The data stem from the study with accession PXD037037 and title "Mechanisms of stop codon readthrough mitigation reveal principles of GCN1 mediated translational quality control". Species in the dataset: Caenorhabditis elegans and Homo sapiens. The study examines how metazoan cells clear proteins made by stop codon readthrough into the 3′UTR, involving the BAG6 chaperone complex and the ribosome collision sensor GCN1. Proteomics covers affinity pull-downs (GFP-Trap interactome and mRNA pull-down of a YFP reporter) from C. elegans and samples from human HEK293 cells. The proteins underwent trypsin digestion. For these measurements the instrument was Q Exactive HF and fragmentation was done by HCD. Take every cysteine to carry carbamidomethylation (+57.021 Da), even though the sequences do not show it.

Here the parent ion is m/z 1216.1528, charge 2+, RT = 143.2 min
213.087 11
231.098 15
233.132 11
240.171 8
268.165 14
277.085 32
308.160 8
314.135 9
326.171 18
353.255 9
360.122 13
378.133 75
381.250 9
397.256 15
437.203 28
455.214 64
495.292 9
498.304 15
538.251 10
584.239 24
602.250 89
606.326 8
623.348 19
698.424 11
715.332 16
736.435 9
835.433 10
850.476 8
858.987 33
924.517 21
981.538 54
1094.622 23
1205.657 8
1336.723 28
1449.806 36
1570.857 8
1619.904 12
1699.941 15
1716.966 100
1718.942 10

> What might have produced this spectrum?
(-17.03)-QITEM(+15.99)LPGILNQLGPESLTHLK (prob. 99%)

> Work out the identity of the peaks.
397.256 y3
498.304 y4
698.424 y6
924.517 y8
981.538 y9
1094.622 y10
1336.723 y12
1449.806 y13
1619.904 y15
1716.966 y16
858.987 y16^2
326.171 b3
455.214 b4
602.250 b5
715.332 b6
1205.657 y11-NH3
1699.941 y16-NH3
850.476 y16-NH3^2
308.160 b3-H2O
437.203 b4-H2O
538.251 b5-CH4SO
584.239 b5-H2O
213.087 internal TE-H2O
231.098 internal TE
268.165 internal LPG
277.085 internal EM(+15.99)
314.135 internal PES
360.122 internal TEM(+15.99)-H2O
378.133 internal TEM(+15.99)
381.250 internal LPGI
495.292 internal PGILN
623.348 internal PGILNQ

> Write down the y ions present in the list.
y3, y4, y6, y8, y9, y10, y12, y13, y15 and y16.

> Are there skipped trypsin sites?
No.

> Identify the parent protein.
Transcription factor BTF3 homolog (icd-1, Q18885, Caenorhabditis elegans), residues 100 to 121.